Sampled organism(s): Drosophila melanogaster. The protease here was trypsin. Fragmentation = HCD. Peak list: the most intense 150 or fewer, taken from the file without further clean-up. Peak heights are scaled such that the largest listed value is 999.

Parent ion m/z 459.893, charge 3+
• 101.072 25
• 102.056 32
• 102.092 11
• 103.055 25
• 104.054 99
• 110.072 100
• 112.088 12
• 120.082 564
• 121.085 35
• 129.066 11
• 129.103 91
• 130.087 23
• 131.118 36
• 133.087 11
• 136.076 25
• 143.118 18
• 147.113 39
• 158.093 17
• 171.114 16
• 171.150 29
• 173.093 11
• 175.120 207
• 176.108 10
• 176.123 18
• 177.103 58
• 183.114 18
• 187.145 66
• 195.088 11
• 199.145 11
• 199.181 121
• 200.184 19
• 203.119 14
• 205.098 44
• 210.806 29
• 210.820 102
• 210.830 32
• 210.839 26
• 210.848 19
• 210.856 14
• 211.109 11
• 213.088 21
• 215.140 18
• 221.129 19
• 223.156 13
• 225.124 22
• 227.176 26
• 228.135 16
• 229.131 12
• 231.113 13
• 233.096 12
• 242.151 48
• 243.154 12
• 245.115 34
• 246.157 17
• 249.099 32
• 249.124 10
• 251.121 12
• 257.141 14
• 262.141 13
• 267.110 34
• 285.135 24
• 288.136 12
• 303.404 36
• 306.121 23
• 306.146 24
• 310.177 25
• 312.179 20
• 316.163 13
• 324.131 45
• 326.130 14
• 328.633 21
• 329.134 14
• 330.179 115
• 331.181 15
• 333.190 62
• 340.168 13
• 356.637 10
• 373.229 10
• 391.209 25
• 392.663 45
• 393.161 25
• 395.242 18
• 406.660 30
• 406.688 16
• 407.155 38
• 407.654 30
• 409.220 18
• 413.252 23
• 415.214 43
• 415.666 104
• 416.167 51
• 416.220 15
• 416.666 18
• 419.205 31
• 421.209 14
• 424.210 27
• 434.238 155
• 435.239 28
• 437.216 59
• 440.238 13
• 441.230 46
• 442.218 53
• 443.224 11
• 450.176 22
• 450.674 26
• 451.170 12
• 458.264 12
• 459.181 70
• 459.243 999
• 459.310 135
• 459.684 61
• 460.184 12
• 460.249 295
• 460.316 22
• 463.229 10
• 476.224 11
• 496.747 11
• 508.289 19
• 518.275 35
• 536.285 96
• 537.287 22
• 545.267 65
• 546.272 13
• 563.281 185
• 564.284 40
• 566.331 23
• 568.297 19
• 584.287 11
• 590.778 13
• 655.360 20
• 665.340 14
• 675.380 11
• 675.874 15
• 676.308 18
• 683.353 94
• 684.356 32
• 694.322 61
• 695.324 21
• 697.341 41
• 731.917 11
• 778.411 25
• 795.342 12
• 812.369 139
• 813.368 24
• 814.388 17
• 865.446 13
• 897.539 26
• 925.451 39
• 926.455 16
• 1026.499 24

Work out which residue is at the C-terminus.
Residue: arginine (R).

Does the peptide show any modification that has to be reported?
Modifications to report: none.

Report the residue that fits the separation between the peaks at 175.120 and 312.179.
The gap equals 137.059 and corresponds to histidine (H), which has a residue mass of 137.059.

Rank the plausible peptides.
FGFTIDEQQHR
ID confidence: almost certain
Next best: none

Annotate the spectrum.
* 101.072 = imm(Q)
* 102.056 = imm(E)
* 110.072 = imm(H)
* 112.088 = imm(R-NH3)
* 120.082 = imm(F)
* 121.085 = imm(F)+i
* 158.093 = y(1)-NH3
* 175.120 = y(1)
* 176.123 = y(1)+i
* 177.103 = a(2)
* 205.098 = b(2)
* 288.136 = internal GFT-H2O
* 306.146 = internal GFT
* 312.179 = y(2)
* 340.168 = y(5)-H2O²⁺
* 406.688 = y(6)²⁺
* 440.238 = y(3)
* 463.229 = y(7)²⁺
* 568.297 = y(4)
* 697.341 = y(5)
* 795.342 = y(6)-NH3
* 812.369 = y(6)
* 813.368 = y(6)+i
* 925.451 = y(7)
* 926.455 = y(7)+i
* 1026.499 = y(8)
Another precursor seems to contribute: EHGLVFMETSAR/3 at m/z 459.56, with y(2) 246.157, b(2) 267.110, b(3) 324.131, y(3) 333.190, y(4) 434.238, b(4) 437.216, b(5) 536.285, y(5) 563.281, b(6) 683.353, y(6) 694.322